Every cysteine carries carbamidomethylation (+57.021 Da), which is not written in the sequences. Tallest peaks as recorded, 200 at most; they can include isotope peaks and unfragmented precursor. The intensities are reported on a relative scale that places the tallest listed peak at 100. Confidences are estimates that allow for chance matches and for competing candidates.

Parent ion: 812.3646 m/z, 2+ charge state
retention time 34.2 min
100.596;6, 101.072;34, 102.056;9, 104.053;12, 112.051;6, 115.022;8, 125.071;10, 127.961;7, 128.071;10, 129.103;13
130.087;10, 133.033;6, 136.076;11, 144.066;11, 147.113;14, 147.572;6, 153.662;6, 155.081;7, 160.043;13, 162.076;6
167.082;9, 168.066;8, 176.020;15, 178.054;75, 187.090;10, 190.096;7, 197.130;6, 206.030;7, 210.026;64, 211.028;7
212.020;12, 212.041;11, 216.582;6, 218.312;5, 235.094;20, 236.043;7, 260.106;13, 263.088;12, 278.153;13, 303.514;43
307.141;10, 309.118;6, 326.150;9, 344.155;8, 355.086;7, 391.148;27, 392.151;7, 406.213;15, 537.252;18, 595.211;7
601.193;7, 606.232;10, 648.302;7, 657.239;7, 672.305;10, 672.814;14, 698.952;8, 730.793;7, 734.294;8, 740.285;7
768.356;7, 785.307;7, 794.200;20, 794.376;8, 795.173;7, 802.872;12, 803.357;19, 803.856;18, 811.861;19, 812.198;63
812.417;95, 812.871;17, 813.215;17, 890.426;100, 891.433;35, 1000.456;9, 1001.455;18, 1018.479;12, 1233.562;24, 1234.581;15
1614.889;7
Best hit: MMQSQQPQQMGAMK - 0.99
Formula: C64H110N20O21S4
Theoretical neutral mass: 1622.7037 Da
Error: +6.7 ppm
Intensity explained: 38%
Protein: YidC/Oxa1 family membrane protein insertase (KB449_31300, A0ABT6TRJ2)
Residues: 174-187
Observed mass: 1622.715 Da
Annotation: 147.113 is y1; 278.153 is y2; 406.213 is y4; 537.252 is y5; 890.426 is y8; 1018.479 is y9; 1233.562 is y11; 263.088 is b2; 391.148 is b3; 606.232 is b5; 734.294 is b6; 129.103 is y1-H2O; 130.087 is y1-NH3; 1001.455 is y9-NH3; 672.305 is y12-H2O^2; 672.814 is y12-NH3^2; 235.094 is a2; 803.357 is precursor-H2O^2; 260.106 is MGA internal; 344.155 is QSQ internal; 101.072 is Q immonium; 104.053 is M immonium; 392.151 is b3 13C; 803.856 is precursor-H2O^2 13C; 891.433 is y8 13C

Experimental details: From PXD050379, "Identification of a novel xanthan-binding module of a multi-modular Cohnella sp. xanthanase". The sample under study is from Cohnella sp. The sample: strain: 56 VKM B-36720; genome: JAZDQE000000000; material: culture supernatant (secretome); extract: in-gel tryptic digest. The proteins underwent trypsin digestion. Run on Q Exactive HF, fragmented with HCD.